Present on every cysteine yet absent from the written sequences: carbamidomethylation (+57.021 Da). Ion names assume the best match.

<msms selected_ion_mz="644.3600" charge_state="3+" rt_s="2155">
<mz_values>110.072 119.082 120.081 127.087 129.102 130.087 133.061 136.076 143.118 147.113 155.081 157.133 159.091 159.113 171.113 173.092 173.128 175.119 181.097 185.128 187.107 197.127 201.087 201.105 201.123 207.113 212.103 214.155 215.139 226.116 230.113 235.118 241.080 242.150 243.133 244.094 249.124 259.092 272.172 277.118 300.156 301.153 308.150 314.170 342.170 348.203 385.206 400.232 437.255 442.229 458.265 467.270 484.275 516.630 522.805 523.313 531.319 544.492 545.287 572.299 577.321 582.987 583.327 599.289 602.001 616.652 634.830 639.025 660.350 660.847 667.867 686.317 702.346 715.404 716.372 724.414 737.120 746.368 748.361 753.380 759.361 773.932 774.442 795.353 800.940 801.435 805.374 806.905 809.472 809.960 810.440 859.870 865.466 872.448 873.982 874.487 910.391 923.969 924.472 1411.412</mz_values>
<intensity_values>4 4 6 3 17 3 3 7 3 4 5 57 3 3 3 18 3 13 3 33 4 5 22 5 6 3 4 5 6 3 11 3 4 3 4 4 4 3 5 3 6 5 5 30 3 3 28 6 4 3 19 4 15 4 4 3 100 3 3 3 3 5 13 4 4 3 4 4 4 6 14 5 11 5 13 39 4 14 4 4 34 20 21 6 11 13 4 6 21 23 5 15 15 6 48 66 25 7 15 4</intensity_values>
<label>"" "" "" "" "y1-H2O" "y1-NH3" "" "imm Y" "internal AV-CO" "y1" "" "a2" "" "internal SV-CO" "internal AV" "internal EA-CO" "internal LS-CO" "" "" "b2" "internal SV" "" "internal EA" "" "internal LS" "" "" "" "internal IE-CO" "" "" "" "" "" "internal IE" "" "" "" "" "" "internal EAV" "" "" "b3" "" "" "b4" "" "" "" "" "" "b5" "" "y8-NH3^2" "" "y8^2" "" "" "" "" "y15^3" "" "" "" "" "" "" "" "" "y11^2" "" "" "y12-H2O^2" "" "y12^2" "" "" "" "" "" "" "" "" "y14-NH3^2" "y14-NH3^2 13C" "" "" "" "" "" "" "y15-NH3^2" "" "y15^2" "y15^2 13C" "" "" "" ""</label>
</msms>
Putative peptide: AIEAVLSADPRSVYRRK (fairly confident)
Modifications: none; Formula: C84H143N27O25; Theoretical neutral mass: 1930.0748 Da; Precursor error: -8.6 ppm; Source protein: tRNA (adenine(37)-N6)-methyltransferase (TRMO, Q9BU70); Residues whose order the peaks leave open: A1-I2, S7-D9, P10-R16

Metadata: The analysed material came from Homo sapiens. Protease used: trypsin. Precursor fragmentation: HCD.